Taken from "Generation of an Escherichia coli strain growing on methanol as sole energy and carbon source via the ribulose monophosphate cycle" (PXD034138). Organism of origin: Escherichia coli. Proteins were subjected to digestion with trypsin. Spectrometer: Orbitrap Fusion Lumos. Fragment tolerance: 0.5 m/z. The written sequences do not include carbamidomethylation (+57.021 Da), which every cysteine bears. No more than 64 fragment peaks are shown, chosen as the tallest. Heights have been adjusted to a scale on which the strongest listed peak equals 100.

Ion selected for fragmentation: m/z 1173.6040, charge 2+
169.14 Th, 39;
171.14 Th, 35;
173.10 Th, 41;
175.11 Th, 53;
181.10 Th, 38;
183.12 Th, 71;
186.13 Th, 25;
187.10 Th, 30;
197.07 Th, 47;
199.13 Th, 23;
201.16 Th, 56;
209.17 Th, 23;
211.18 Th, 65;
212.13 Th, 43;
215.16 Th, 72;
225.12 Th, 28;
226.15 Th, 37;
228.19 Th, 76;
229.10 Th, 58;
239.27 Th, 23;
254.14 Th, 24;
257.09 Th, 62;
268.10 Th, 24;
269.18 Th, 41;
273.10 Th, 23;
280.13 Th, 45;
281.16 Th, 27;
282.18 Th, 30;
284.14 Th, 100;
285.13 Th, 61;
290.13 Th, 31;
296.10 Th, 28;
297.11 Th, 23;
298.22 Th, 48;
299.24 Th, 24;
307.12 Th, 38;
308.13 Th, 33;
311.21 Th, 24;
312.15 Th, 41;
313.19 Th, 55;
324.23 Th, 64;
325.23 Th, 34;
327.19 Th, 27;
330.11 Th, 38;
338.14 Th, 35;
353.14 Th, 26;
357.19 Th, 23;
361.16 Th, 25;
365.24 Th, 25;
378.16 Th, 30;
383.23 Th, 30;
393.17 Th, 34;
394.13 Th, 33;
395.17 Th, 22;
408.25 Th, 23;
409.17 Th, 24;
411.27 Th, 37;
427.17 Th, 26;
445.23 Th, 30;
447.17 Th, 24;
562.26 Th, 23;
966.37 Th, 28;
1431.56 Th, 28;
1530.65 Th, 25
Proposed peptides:
  KPVTLYDVAEYAGVSYQTVSR [0.55]
  something unlisted [0.45]
Precursor neutral mass: 2345.193 Da
Assigned peaks: y1 = 175.11 | b3-H2O = 307.12 | b2 = 226.15 | y4-NH3 = 445.23 | y3 = 361.16 | b4-NH3 = 409.17 | b2-NH3 = 209.17 | b4-H2O = 408.25